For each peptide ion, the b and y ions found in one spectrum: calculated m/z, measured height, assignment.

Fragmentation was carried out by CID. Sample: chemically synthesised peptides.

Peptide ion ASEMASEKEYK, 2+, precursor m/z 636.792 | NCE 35
288.12 120 b3
310.18 619 y2
419.16 80 b4
427.72 40 y7++
439.22 70 y3
490.20 60 b5
493.24 240 y8++
557.76 270 y9++
567.31 260 y4
577.23 20 b6
601.27 330 y10++
696.36 110 y5
706.27 80 b7
783.39 649 y6
834.37 70 b8
854.43 609 y7
963.41 999 b9
985.47 300 y8
1114.51 80 y9
1126.47 230 b10

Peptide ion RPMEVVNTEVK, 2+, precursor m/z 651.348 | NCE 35
246.18 210 y2
254.16 30 b2
375.22 30 y3
385.20 10 b3
413.72 30 b7++
464.24 120 b8++
476.27 50 y4
514.24 90 b4
528.76 90 b9++
573.30 20 y10++
578.29 40 b10++
590.31 50 y5
613.31 70 b5
689.38 40 y6
712.38 190 b6
788.45 70 y7
826.42 130 b7
917.49 20 y8
927.47 120 b8
1048.53 30 y9
1056.51 999 b9
1145.59 100 y10
1155.58 380 b10

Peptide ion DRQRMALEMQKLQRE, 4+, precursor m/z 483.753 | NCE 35
148.06 20 y1
186.10 30 b4+++
267.82 10 y6+++
272.14 10 b2
273.16 70 y4++
278.65 30 b4++
304.16 40 y2
311.50 10 y7+++
337.20 70 y5++
377.85 10 b9+++
379.69 50 b6++
392.21 30 y9+++
401.23 30 y6++
420.54 20 b10+++
432.22 380 y3
436.23 120 b7++
463.24 90 b11+++
466.75 80 y7++
500.75 999 b8++
511.61 20 y12+++
531.27 60 y8++
543.62 40 b13+++
545.30 559 y4
554.29 50 y13+++
556.30 20 b4
566.27 300 b9++
587.82 60 y9++
595.65 50 b14+++
606.33 10 y14+++
623.33 70 y10++
630.30 579 b10++
673.40 210 y5
687.34 40 b5
688.85 50 y11++
694.35 280 b11++
801.46 20 y6
871.46 40 b7

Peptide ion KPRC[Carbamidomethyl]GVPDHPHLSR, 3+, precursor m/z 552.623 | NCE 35
175.12 50 y1
226.15 30 b2
256.65 90 y4++
262.15 50 y2
271.65 10 b4++
300.16 20 b5++
305.18 450 y5++
349.69 150 b6++
373.71 330 y6++
375.24 200 y3
382.26 20 b3
398.22 30 b7++
431.22 60 y7++
455.73 260 b8++
479.75 220 y8++
512.29 280 y4
524.26 829 b9++
529.28 60 y9++
542.29 100 b4
557.79 10 y10++
572.79 70 b10++
599.31 20 b5
609.35 999 y5
637.81 40 y11++
641.32 60 b11++
697.86 60 b12++
698.38 300 b6
715.86 70 y12++
741.38 110 b13++
746.41 220 y6
764.38 130 y13++
795.43 10 b7
861.43 50 y7
910.46 350 b8
958.49 90 y8
1047.52 120 b9

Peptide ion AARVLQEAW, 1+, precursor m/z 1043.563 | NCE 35
299.18 41 b3
398.25 41 b4
511.34 68 b5
533.24 14 y4
639.39 164 b6
646.32 14 y5
768.44 999 b7
839.47 356 b8
901.49 110 y7
972.53 41 y8

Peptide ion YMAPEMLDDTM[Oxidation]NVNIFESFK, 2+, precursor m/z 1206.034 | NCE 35
381.21 30 y3
510.26 40 y4
592.24 20 b5
657.32 190 y5
673.33 10 y11++
723.28 30 b6
770.41 60 y6
836.37 70 b7
884.45 270 y7
910.42 30 y15++
951.40 50 b8
983.52 60 y8
1023.46 999 y17++
1058.98 410 y18++
1066.42 50 b9
1097.56 80 y9
1124.50 20 y19++
1167.47 20 b10
1244.60 50 y10
1314.51 20 b11
1345.65 100 y11
1428.55 10 b12
1460.67 140 y12
1527.62 90 b13
1575.70 210 y13
1641.66 20 b14
1688.78 90 y14
1754.74 90 b15
1819.82 40 y15
1901.81 20 b16